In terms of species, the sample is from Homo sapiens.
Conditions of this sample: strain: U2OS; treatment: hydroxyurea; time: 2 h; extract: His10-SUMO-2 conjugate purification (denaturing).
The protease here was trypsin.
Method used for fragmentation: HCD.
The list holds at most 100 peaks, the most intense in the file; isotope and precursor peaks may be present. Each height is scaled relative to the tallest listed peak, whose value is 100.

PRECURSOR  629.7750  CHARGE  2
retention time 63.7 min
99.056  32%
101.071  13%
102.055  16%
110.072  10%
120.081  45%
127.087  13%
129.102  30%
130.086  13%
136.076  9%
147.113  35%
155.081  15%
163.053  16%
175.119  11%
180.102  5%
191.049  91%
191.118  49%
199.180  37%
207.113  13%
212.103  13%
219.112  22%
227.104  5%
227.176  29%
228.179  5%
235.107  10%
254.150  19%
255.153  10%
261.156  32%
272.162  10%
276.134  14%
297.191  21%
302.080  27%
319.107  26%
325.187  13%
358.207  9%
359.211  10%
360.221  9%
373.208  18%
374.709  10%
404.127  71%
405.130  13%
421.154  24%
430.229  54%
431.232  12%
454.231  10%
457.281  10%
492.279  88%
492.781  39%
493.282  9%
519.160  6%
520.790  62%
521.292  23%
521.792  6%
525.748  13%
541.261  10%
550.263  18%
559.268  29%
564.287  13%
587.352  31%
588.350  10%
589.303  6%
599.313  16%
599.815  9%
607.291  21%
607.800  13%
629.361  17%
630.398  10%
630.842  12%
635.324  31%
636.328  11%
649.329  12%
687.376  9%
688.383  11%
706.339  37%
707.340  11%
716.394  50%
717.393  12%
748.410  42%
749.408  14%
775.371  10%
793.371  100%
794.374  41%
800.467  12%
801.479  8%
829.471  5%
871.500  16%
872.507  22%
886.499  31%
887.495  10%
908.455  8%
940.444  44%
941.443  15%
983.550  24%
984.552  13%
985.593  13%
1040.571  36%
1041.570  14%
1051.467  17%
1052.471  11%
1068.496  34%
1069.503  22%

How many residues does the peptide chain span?
The peptide has 10 residues.

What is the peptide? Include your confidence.
(+43.01)-M(+15.99)QFSFEGPEK (confidence 99%)

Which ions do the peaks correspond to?
y7+ = 793.371, b1+ = 191.049, y4+ = 430.229, Imm-F = 120.081, y8+ = 940.444, y7+ isotope = 794.374, y6+ = 706.339, y1+ = 147.113, y9+ = 1068.496, y1-H2O+ = 129.102, y5+ = 559.268, b2-NH3+ = 302.080, b2+ = 319.107, y9+ isotope = 1069.503, y3+ = 373.208, y9-NH3+ = 1051.467, a1+ = 163.053, Imm-E = 102.055, y8+ isotope = 941.443, y1-NH3+ = 130.086, Imm-Q = 101.071, y9-H2O++ = 525.748, y4+ isotope = 431.232, y6+ isotope = 707.340, y9-NH3+ isotope = 1052.471, y5-H2O+ = 541.261

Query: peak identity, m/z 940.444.
The peak at m/z 940.444 is y8+: the last 8 residues (FSFEGPEK), charge 1+.

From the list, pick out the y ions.
y1, y3, y4, y5, y6, y7, y8 and y9.